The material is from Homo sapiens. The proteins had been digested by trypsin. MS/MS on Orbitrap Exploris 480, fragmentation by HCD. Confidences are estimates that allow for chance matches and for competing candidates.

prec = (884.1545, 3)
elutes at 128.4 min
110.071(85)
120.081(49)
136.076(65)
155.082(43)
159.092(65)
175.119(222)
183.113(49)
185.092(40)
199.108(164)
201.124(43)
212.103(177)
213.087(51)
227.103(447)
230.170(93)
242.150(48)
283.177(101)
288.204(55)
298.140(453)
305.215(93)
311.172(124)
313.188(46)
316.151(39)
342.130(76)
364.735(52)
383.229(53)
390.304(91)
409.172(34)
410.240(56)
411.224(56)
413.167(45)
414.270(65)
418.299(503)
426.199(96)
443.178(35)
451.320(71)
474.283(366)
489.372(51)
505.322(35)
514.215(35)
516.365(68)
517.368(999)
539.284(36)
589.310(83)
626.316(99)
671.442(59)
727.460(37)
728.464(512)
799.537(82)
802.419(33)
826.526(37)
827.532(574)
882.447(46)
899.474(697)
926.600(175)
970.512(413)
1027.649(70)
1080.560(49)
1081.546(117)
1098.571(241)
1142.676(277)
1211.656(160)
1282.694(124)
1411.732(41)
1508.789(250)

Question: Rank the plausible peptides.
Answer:
* (tmtpro)-IVPGGVVTDPEALQAPNVDWLR	0.99

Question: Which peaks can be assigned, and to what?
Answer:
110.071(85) none
120.081(49) none
136.076(65) none
155.082(43) int(PG)
159.092(65) Imm-W
175.119(222) y1
183.113(49) int(VT-H2O)
185.092(40) int(DP-CO)
199.108(164) int(PE-CO)
201.124(43) int(VT)
212.103(177) int(PN)
213.087(51) int(DP)
227.103(447) int(PE)
230.170(93) none
242.150(48) int(LQ)
283.177(101) none
288.204(55) y2
298.140(453) int(PEA)
305.215(93) intact tag
311.172(124) int(PNV)
313.188(46) int(ALQ)
316.151(39) int(VTD)
342.130(76) int(DPE)
364.735(52) none
383.229(53) none
390.304(91) a1
409.172(34) none
410.240(56) int(LQAP)
411.224(56) int(PEAL)
413.167(45) int(DPEA)
414.270(65) none
418.299(503) b1
426.199(96) int(PNVD)
443.178(35) int(TDPE)
451.320(71) none
474.283(366) y3
489.372(51) a2
505.322(35) none
514.215(35) none
516.365(68) none
517.368(999) b2
539.284(36) int(PEALQ)
589.310(83) y4
626.316(99) none
671.442(59) b4
727.460(37) none
728.464(512) b5
799.537(82) a6
802.419(33) y6
826.526(37) none
827.532(574) b6
882.447(46) y7-NH3
899.474(697) y7
926.600(175) b7
970.512(413) y8
1027.649(70) b8
1080.560(49) y9-H2O
1081.546(117) y9-NH3
1098.571(241) y9
1142.676(277) b9
1211.656(160) y10
1282.694(124) y11
1411.732(41) y12
1508.789(250) y13

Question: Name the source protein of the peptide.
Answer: D-2-hydroxyglutarate dehydrogenase, mitochondrial (D2HGDH, Q8N465), residues 73 to 94.

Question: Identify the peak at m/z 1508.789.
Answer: The signal at m/z 1508.789 is annotated y13: the last 13 residues (PEALQAPNVDWLR), charge 1+.

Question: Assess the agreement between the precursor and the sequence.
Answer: Theoretical m/z = 884.1556, thus error = -1.3 ppm.